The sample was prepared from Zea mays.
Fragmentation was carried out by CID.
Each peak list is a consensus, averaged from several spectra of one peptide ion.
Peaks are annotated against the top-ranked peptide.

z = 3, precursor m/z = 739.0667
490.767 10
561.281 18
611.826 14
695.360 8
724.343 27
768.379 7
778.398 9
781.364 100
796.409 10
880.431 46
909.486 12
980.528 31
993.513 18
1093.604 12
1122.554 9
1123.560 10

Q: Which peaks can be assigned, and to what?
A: 561.281: y5+; 724.343: y6+; 781.364: y7+; 880.431: y8+; 993.513: y9+; 1122.554: y10+; 695.360: b7+; 796.409: b8+; 909.486: b9+; 980.528: b10+; 1093.604: b11+; 778.398: b8-H2O+; 1123.560: y10+ 13C

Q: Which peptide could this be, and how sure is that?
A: LVGPDNVTLALELVGYGEEVK
Assignment confidence: secure, 99%
Runners-up: nothing close

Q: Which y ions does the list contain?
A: y5, y6, y7, y8, y9 and y10.

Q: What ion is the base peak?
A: Ion: y7+. m/z: 781.364. Corresponds to the last 7 residues (GYGEEVK), charge 1+.

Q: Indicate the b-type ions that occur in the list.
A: b7, b8, b9, b10 and b11.